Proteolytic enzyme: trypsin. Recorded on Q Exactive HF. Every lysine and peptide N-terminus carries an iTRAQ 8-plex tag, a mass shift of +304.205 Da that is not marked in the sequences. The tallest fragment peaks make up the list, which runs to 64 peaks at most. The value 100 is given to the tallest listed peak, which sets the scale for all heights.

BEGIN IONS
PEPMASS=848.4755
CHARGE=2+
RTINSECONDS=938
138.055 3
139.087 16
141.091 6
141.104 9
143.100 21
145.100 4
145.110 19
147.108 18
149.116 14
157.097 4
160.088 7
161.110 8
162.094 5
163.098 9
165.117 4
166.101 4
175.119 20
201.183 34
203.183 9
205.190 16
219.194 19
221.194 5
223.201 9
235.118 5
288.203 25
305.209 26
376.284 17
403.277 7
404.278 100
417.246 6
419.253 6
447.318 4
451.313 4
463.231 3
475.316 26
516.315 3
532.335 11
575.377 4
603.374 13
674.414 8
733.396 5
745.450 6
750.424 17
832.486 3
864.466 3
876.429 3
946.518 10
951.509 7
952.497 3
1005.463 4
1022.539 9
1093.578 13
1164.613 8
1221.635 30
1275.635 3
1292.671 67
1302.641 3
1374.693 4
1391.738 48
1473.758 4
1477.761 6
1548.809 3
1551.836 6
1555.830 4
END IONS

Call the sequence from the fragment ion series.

The neutral mass is 1694.936 Da for the 2+ precursor at m/z 848.4755.

Series: y; read from: C-terminus; start: water plus a proton (19.018):
y1 175.119: +156.101 = R
y2 288.203: +113.084 = L/I
y3 417.246: +129.043 = E
y4 516.315: +99.069 = V
y6 750.424: +234.109 = perhaps A + Y, or F + S, or H + P (order unknown)
y7 864.466: +114.042 = N
y8 951.509: +87.043 = S
y9 1022.539: +71.030 = A
y10 1093.578: +71.039 = A
y11 1164.613: +71.035 = A
y12 1221.635: +57.022 = G
y13 1292.671: +71.036 = A
Last y ion to MH+: 403.27 = V with the terminal +304.21

With a proton (1.007) as the starting point, the b ladder from the N-terminus reads:
b1 404.278: +403.271 = V with the terminal +304.21
b2 475.316: +71.038 = A
b3 532.335: +57.019 = G
b4 603.374: +71.039 = A
b5 674.414: +71.040 = A
b6 745.450: +71.036 = A
b7 832.486: +87.036 = S
b8 946.518: +114.032 = N

Reading, N- to C-terminus: VAGAAASN[234.109 Da]VELR (unresolved stretches are given as masses). Mass does not tell L from I, so L stands for either.

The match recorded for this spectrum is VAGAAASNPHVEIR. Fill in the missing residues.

234.109 = PH (calculated 234.112)
Peptide mass: 1694.937 Da (calculated).

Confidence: 99%
Assignments: y_1 175.119; internal PH 235.118; y_2 288.203; a_1 376.284; b_1 404.278; y_3 417.246; a_2 447.318; internal PHVE 463.231; b_2 475.316; y_4 516.315; b_3 532.335; b_4 603.374; b_5 674.414; y_6-NH3 733.396; b_6 745.450; y_6 750.424; b_7 832.486; y_7 864.466; b_8 946.518; y_8 951.509; y_9 1022.539; y_10 1093.578; y_11 1164.613; y_12 1221.635; y_13-NH3 1275.635; y_13 1292.671; b_12-NH3 1391.738